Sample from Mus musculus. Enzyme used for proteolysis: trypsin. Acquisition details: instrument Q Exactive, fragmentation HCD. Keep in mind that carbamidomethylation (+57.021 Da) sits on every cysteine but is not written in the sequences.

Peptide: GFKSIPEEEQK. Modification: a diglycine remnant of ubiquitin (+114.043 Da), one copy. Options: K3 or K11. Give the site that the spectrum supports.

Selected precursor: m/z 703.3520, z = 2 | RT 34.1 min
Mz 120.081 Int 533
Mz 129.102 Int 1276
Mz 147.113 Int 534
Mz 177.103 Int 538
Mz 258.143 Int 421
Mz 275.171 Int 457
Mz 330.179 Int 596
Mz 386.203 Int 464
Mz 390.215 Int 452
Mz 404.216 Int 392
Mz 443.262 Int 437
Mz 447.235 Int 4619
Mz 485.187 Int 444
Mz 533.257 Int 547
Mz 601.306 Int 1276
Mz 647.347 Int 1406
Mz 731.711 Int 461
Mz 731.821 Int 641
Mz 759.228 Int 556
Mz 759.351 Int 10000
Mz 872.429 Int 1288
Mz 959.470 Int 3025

Take b3 at 447.235, y6 at 759.351 and y8 at 959.470: this evidence fits K3 and not K11. The modification is placed on K3, which gives GFK[+114.0429]SIPEEEQK.

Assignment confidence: near certain
Labelled peaks: 120.08 [immonium F] | 129.10 [y1-H2O] | 147.11 [y1] | 177.10 [a2] | 258.14 [y2-NH3] | 275.17 [y2] | 330.18 [internal K[+114.0429]S] | 386.20 [y3-H2O] | 390.22 [internal FK[+114.0429]] | 404.22 [y3] | 443.26 [internal K[+114.0429]SI] | 447.24 [b3] | 485.19 [internal PEEE] | 533.26 [y4] | 601.31 [y9++] | 647.35 [b5] | 759.35 [y6] | 872.43 [y7] | 959.47 [y8]